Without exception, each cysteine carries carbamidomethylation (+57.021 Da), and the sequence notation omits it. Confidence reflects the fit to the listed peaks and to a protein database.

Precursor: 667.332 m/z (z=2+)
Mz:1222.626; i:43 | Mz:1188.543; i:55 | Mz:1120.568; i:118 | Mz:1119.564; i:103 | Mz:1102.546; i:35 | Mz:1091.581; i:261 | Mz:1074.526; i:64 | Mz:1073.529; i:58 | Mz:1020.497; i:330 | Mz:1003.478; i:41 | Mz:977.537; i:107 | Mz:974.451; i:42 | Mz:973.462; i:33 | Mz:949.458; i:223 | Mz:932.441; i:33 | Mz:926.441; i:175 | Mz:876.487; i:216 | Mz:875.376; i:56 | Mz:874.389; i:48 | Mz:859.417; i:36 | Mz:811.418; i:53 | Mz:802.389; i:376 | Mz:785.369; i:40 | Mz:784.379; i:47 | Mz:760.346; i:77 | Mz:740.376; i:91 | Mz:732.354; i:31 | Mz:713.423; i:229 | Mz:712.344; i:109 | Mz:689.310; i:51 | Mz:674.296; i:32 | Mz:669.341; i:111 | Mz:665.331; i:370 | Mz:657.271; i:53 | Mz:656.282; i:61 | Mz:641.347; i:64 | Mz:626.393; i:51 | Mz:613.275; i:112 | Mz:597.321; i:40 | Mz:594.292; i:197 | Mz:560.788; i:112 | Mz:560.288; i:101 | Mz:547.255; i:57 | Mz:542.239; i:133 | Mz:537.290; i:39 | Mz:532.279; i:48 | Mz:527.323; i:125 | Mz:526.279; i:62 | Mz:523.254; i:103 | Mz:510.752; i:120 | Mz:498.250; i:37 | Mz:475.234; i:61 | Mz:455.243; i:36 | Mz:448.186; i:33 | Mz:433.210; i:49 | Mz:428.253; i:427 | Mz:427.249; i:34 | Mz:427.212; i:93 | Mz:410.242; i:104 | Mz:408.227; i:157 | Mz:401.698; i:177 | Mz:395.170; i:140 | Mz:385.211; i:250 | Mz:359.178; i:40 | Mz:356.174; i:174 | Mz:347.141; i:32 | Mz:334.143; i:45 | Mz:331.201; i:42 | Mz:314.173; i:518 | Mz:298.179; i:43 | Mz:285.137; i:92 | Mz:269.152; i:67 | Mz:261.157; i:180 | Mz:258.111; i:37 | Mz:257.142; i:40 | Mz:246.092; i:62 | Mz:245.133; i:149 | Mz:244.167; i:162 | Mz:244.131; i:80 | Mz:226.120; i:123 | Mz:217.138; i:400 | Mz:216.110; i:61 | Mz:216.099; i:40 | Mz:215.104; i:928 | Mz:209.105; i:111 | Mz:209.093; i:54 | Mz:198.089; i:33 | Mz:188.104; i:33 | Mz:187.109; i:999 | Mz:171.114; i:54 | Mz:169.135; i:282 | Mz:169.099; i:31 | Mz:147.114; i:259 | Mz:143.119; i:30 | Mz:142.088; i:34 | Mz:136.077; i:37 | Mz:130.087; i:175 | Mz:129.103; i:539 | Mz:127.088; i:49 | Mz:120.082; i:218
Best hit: DVVAFHAADFNK
Assignment confidence: 99%
Modified residues: none; Formula: C61H88N16O18; Calculated monoisotopic mass: 1332.6463 Da; Explained intensity: 64%; Bond coverage: 10 of 11; Observed mass: 1332.649 Da
Fragment ions: y1 = 147.114 | y2 = 261.157 | y3 = 408.227 | y4 = 523.254 | y5 = 594.292 | y6 = 665.331 | y7 = 802.389 | y7++ = 401.698 | y8 = 949.458 | y8++ = 475.234 | y9 = 1020.497 | y9++ = 510.752 | y10 = 1119.564 | y10++ = 560.288 | b2 = 215.104 | b3 = 314.173 | b4 = 385.211 | b5 = 532.279 | b6 = 669.341 | b7 = 740.376 | b8 = 811.418 | b9 = 926.441 | y1-H2O = 129.103 | y1-NH3 = 130.087 | y2-NH3 = 244.131 | y7-H2O = 784.379 | y7-NH3 = 785.369 | y9-NH3 = 1003.478 | y10-NH3 = 1102.546 | a2 = 187.109 | a6 = 641.347 | int VA-CO = 143.119 | int VA = 171.114 | int HA = 209.105 | int FH-CO = 257.142 | int AAD = 258.111 | int FH = 285.137 | int ADF = 334.143 | int AFH = 356.174 | int HAAD = 395.170 | int AFHA = 427.212 | int ADFN = 448.186 | int VAFH = 455.243 | imm. F = 120.082 | y10++ isotope = 560.788 | y10 isotope = 1120.568

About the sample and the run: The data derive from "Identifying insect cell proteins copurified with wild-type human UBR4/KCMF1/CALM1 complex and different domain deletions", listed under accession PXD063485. Sample source (organism): Trichoplusia ni. Experimental condition: strain: High Five cells; material: purified recombinant human UBR4/KCMF1/CALM1 complex with copurified insect proteins; extract: HisTrap affinity and size-exclusion purification. Proteolysis was carried out with trypsin. Spectra from Orbitrap Exploris 480, fragmentation method HCD.